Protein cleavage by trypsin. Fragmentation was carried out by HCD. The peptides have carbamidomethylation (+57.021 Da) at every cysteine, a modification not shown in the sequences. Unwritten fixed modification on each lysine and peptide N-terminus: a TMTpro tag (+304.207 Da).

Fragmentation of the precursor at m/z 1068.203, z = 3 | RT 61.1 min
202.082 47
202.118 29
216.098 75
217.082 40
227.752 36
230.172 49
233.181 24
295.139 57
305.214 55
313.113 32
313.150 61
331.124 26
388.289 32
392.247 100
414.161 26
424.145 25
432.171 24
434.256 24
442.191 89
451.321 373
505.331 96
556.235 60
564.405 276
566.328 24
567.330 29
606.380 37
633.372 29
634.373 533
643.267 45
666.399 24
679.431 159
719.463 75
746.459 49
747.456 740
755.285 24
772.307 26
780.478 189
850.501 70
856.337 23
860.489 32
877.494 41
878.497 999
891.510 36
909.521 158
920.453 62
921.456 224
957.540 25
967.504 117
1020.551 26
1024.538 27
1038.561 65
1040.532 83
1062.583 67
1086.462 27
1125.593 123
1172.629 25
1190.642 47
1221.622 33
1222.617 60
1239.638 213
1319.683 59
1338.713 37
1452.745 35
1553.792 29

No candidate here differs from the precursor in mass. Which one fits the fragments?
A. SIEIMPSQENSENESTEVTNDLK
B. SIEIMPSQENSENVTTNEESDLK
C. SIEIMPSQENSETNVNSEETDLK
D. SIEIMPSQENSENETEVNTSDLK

SIEIMPSQENSETNVNSEETDLK, listed as C. Compare the matched b and y ions: 12 for A, 14 for B, 19 for C and 13 for D.

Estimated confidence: high
Assigned peaks: b5 878.50, b4 747.46, b3 634.37, y1 451.32, y2 564.41, y8 1239.64, y4 780.48, y3 679.43, y5 909.52, y7 1125.59, b1 392.25, b2 505.33, internal PSQE 442.19, a4 719.46, internal SQ 216.10, a5 850.50, b7 1062.58, y6 1038.56, internal PSQ 313.15, internal PSQEN 556.24, y8-NH3 1222.62, b9 1319.68, internal PSQ-H2O 295.14, intact tag 305.21, b8 1190.64, internal NS 202.08, internal PSQENS 643.27, internal SE 217.08, a3 606.38, y9 1338.71, y5-H2O 891.51, y10 1452.75, y8-H2O 1221.62, internal ENS-H2O 313.11, b5-H2O 860.49, y11 1553.79, y6-H2O 1020.55, internal ENS 331.12, b6-H2O 957.54, b8-H2O 1172.63, internal NSET 432.17